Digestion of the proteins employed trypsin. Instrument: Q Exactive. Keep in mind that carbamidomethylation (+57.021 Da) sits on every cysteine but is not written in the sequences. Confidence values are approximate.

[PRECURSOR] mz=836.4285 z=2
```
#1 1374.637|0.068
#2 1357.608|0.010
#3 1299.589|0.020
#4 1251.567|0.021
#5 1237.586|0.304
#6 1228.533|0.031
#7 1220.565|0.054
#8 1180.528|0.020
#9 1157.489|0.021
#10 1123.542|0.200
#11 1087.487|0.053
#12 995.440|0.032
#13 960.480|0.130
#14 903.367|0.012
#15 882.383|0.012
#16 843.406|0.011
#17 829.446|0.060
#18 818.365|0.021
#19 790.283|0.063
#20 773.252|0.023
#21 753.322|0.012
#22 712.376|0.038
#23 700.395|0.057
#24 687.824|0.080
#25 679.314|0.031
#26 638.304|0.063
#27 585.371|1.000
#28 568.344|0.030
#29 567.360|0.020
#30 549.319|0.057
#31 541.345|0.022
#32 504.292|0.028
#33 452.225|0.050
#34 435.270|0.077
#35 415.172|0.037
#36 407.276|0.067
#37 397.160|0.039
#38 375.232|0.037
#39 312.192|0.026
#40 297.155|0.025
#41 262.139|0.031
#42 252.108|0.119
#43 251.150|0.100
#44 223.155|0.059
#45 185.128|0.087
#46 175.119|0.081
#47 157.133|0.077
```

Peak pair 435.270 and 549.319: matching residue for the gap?
Difference 114.049, in line with asparagine (N) (residue mass 114.043).

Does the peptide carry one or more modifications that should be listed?
No, there is none to report.

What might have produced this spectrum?
AILHNYMEDPITVR (confidence 0.99)

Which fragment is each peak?
y5 (585.371) | y10 (1237.586) | y9 (1123.542) | y8 (960.480) | HN internal (252.108) | LH internal (251.150) | b2 (185.128) | y1 (175.119) | y11^2 (687.824) | b4 (435.270) | a2 (157.133) | y11 (1374.637) | a4 (407.276) | y7 (829.446) | LH-CO internal (223.155) | y6 (700.395) | b5 (549.319) | y10-NH3 (1220.565) | b9 (1087.487) | b6 (712.376) | HNY internal (415.172) | y3 (375.232) | y11-NH3^2 (679.314) | y5-NH3 (568.344) | PIT internal (312.192) | y5-H2O (567.360) | b7 (843.406) | y11-NH3 (1357.608)

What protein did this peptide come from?
LOW QUALITY PROTEIN: complement C3 (LOC106586139, A0A1S3PMF1), residues 838 to 851.